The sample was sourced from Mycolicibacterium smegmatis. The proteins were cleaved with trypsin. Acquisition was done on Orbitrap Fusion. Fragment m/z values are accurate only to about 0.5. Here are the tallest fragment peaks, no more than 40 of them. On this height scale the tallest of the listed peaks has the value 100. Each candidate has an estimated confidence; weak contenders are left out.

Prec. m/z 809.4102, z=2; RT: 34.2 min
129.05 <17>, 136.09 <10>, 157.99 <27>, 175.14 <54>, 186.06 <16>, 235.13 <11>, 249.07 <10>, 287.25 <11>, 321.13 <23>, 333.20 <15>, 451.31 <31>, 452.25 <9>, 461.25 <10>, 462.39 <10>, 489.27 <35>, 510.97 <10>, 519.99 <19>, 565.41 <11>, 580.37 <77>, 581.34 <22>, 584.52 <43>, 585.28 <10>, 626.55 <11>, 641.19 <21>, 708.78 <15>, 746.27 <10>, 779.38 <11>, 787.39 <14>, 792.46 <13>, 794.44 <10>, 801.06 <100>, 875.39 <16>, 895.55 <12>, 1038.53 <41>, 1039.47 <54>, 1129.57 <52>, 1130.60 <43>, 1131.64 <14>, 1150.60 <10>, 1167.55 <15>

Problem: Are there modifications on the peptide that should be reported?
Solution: No reportable modification.

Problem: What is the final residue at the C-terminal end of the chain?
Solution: Arginine (R)

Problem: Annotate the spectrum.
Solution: immonium Y (136.09), a2 or y1-NH3 (157.99), y1 (175.14), b2 (186.06), y2-NH3 (321.13), b3 (333.20), y3 (451.31), y3 13C (452.25), a4 (461.25), b4 (489.27), b9(2+) (519.99), y9(2+) (565.41), y4 (580.37), y4 13C (581.34), b10(2+) (584.52), y6 (794.44), y7 (895.55), b9 (1038.53), y9 (1129.57), y9 13C (1130.60), b10-NH3 (1150.60), b10 (1167.55)

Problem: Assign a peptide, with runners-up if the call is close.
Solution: NAFRPHTVDELYR
Est. probability: 0.99
Also possible: none found